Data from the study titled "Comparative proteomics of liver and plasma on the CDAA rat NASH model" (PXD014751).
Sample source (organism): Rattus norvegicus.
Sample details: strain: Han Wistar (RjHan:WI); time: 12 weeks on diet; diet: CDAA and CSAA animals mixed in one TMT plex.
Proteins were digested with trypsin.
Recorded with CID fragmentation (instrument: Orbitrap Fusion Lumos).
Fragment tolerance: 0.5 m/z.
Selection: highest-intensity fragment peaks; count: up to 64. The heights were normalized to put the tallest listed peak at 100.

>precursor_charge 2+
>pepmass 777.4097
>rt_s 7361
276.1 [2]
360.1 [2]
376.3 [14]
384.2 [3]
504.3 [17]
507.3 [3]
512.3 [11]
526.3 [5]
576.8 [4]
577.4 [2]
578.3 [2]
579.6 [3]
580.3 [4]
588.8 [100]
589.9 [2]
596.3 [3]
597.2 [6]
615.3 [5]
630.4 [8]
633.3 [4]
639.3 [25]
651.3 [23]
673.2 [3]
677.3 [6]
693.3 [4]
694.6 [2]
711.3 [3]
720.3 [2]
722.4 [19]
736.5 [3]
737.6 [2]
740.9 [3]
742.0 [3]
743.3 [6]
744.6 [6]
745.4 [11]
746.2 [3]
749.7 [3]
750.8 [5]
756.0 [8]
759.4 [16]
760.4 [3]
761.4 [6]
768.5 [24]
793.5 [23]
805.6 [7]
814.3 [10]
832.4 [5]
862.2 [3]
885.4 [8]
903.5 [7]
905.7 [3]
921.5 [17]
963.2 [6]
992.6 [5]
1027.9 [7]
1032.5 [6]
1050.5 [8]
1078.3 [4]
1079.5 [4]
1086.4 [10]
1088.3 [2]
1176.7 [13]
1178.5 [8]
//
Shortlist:
- EFTPSAQAAFQK(+229.16) [confident, 99%]
Modifications: a TMT 6/10/11-plex tag on K12
Theoretical neutral mass: 1552.8088 Da
Precursor mass error: -2.6 ppm
Matched intensity: 65%
Bond coverage: 9 of 11
Peak annotations:
| m/z | ion |
|---|---|
| 588.8 | y9(2+) |
| 639.3 | y10(2+) |
| 768.5 | p-18(2+) |
| 793.5 | y5 |
| 651.3 | y3 |
| 722.4 | y4 |
| 921.5 | y6 |
| 504.3 | y2 |
| 376.3 | y1 |
| 1176.7 | y9 |
| 814.3 | b8-18 |
| 630.4 | y10-18(2+) |
| 885.4 | b9-18 |
| 1050.5 | b10 |
| 1178.5 | b11 |
| 761.4 | b7 |
| 743.3 | b7-18 |
| 1032.5 | b10-18 |
| 992.6 | y7 |
| 832.4 | b8 |
| 615.3 | b6-18 |
| 633.3 | b6 |
| 360.1 | b3-18 |